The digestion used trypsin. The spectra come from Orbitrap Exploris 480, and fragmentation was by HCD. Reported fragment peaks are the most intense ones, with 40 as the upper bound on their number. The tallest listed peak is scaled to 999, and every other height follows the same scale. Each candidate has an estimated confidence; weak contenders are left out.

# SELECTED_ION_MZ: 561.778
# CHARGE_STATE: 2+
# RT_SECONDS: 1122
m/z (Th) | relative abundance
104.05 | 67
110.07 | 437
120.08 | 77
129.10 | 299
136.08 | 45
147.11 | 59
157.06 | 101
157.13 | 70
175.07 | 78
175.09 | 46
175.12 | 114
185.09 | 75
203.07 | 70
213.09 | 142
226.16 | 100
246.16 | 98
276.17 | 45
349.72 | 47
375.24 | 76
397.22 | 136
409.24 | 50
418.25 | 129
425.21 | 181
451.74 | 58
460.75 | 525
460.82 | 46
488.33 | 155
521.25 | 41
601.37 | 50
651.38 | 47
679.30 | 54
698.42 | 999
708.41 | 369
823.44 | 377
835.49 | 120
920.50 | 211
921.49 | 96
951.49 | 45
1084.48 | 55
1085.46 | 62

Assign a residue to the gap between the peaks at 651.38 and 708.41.
Taking the difference yields 57.03, in agreement with glycine (G), residue mass 57.02.

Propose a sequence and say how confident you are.
SDPDGYLVTR
Chance of being right: 99%
Alternative assignments: nothing close

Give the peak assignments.
136.08: imm(Y)
175.07: a2
175.12: y1
203.07: b2
276.17: y2
375.24: y3
451.74: y8-H2O^2+
460.75: y8^2+
488.33: y4
651.38: y5
708.41: y6
823.44: y7
920.50: y8

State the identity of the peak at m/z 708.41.
m/z 708.41 is assigned as y6, that is, the last 6 residues (GYLVTR), charge 1+.

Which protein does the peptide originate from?
Glycosyl hydrolase (C3Y92_16255, A0A4P6I427, Solidesulfovibrio carbinolicus), residues 298 to 307.